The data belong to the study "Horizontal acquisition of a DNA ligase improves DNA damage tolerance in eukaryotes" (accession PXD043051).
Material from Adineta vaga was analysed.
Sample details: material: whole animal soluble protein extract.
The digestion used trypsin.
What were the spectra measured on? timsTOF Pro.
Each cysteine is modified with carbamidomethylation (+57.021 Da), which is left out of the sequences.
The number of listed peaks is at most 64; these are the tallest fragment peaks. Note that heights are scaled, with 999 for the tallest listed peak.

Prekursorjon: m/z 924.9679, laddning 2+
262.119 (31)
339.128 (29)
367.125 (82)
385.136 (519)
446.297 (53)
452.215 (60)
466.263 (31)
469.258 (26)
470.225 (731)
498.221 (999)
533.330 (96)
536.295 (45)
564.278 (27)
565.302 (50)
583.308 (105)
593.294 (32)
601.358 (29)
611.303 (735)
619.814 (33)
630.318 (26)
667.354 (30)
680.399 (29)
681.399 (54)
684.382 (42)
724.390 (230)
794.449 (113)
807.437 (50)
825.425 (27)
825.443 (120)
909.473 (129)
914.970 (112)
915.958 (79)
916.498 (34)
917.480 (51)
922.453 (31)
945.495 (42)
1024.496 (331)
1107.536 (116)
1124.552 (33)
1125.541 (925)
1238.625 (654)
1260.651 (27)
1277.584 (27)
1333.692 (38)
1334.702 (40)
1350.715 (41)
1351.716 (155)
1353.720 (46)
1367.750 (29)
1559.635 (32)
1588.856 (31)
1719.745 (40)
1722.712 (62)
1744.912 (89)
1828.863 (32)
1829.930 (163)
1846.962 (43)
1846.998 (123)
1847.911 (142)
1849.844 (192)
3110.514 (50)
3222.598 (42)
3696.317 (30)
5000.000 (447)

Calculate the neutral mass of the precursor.
By the relation M = (m/z − 1.00728) × 2, M is 1847.921 Da.

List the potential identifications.
[-17.0265]-QASDIILTDDNFSSIVK (confidence 0.99)

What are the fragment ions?
262.119 = internal-NF, 367.125 = b4-H2O, 385.136 = b4, 446.297 = y4, 470.225 = a5, 498.221 = b5, 533.330 = y5, 583.308 = a6, 593.294 = b6-H2O, 611.303 = b6, 619.814 = y11++, 667.354 = y12-H2O++, 680.399 = y6, 724.390 = b7, 794.449 = y7, 807.437 = b8-H2O, 825.425 = y15-NH3++, 825.443 = b8, 909.473 = y8, 915.958 = precursor-H2O++, 922.453 = b9-H2O, 1024.496 = y9, 1107.536 = y10-H2O, 1125.541 = y10, 1238.625 = y11, 1333.692 = y12-H2O, 1334.702 = y12-NH3, 1351.716 = y12

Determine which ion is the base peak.
You are looking at b5 at m/z 498.221, which corresponds to the first 5 residues (QASDI), charge 1+.

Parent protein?
Calcium-transporting ATPase (B3G3X4), residues 1056 to 1072; the same sequence is also encoded elsewhere (other genes: 23).

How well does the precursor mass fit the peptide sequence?
Referenced to the computed m/z of 924.9649, the error is +3.2 ppm.